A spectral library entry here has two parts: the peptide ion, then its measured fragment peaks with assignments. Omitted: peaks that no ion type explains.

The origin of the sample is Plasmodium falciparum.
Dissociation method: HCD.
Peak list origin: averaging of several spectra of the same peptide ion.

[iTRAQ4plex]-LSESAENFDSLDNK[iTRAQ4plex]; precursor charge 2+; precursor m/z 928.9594
1599.728  6 y13
1383.656  9 y11
1296.625  8 y10
1225.583  8 y9
1208.560  3 y9-NH3
1207.574  4 y9-H2O
1137.525  11 b9
1120.499  6 b9-NH3
1096.545  17 y8
1022.495  8 b8
982.505  12 y7
919.958  13 precursor-H2O 2+
875.427  19 b7
835.429  14 y6
818.408  6 y6-NH3
761.383  27 b6
720.404  45 y5
633.377  11 y4
632.339  15 b5
614.329  17 b5-H2O
561.303  32 b4
543.292  19 b4-H2O
533.306  6 a4
520.287  26 y3
474.270  37 b3
456.258  8 b3-H2O
446.274  11 a3
405.259  100 y2
388.233  17 y2-NH3
345.227  12 b2
315.132  10 internal-AEN
291.216  73 y1
258.193  21 b1
244.094  8 internal-EN
230.198  13 a1
216.098  8 internal-EN-CO
145.108  61 tag ion
102.055  3 immonium E
Assignment confidence: high, 99%

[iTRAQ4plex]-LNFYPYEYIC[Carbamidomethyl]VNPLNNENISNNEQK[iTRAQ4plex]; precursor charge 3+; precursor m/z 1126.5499
1347.679  5 b9
1333.650  5 y10
1234.595  16 b8
1219.606  5 y9
1090.567  13 y8
1071.531  37 b7
976.522  10 y7
942.489  11 b6
863.438  44 y6
846.413  10 y6-NH3
776.405  11 y5
682.372  100 b4
662.362  15 y4
654.376  35 a4
568.278  5 internal-PLNNE
553.231  14 internal-YPYE
548.319  10 y3
530.308  9 y3-H2O
519.307  76 b3
491.312  32 a3
439.232  5 internal-NPLN
419.275  16 y2
402.248  14 y2-NH3
401.265  6 y2-H2O
390.168  22 internal-PYE
374.151  10 internal-C[Carbamidomethyl]VN
372.238  17 b2
358.137  7 internal-NNE
325.188  17 internal-NPL
293.114  5 internal-YE
291.216  52 y1
274.123  5 internal-IC[Carbamidomethyl]
261.124  10 internal-YP
260.108  7 internal-C[Carbamidomethyl]V
258.194  7 b1
244.094  10 internal-NE
233.129  9 internal-YP-CO
232.112  12 internal-C[Carbamidomethyl]V-CO
229.094  9 internal-NN
228.135  9 internal-LN
216.099  4 internal-NE-CO
212.104  10 internal-NP
211.145  11 internal-PL
201.124  5 internal-IS
200.140  5 internal-LN-CO
183.150  17 internal-PL-CO
145.109  16 tag ion
136.076  59 immonium Y
133.044  11 immonium C(cam)
Assignment confidence: high, 99%

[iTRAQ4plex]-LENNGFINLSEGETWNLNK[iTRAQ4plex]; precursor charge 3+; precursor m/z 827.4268
1321.656  12 y10
1234.623  10 y9
1105.582  27 y8
1088.559  8 y8-NH3
1030.518  9 b8-NH3 M+1
1029.520  8 b8-NH3
932.497  28 b7
919.517  32 y6
915.475  9 b7-NH3
818.471  39 y5
802.383  12 b6-NH3
632.388  69 y4
615.364  13 y4-NH3
518.344  54 y3
501.281  27 b3
405.260  96 y2
388.234  18 y2-NH3
387.236  14 b2
291.216  100 y1
288.136  12 internal-TW
288.120  8 internal-GET
274.105  11 internal-SEG
260.140  13 internal-TW-CO
258.194  17 b1
230.199  8 a1
228.135  49 internal-IN
217.083  15 internal-SE
201.124  12 internal-LS
200.140  25 internal-IN-CO
199.072  8 internal-SE-H2O
187.072  13 internal-EG
183.114  14 internal-LS-H2O
159.092  46 immonium W
145.109  38 tag ion
102.055  14 immonium E
Assignment confidence: high, 99%